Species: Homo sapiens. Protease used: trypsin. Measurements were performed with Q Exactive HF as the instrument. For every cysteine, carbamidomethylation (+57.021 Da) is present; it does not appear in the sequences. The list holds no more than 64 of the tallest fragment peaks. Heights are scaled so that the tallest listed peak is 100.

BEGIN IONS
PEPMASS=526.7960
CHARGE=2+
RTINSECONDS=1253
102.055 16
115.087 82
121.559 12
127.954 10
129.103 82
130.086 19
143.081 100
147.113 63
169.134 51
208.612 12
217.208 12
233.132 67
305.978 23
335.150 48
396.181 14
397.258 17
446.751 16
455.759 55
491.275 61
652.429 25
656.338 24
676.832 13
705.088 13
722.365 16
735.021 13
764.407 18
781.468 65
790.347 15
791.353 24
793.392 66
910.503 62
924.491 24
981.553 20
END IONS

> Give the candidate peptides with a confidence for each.
AAEEVRHLK (prob. 99%)

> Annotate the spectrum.
102.055 (immonium E), 115.087 (a2), 129.103 (y1-H2O), 130.086 (y1-NH3), 143.081 (b2), 147.113 (y1), 397.258 (y3), 446.751 (y7-H2O++), 455.759 (y7++), 491.275 (y8++), 652.429 (y5), 656.338 (b6), 781.468 (y6), 793.392 (b7), 910.503 (y7), 981.553 (y8)

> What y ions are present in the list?
y1, y3, y5, y6, y7 and y8.

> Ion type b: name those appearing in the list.
b2, b6 and b7.

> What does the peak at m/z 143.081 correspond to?
The peak at m/z 143.081 is the ion b2, which here means the first 2 residues (AA), charge 1+.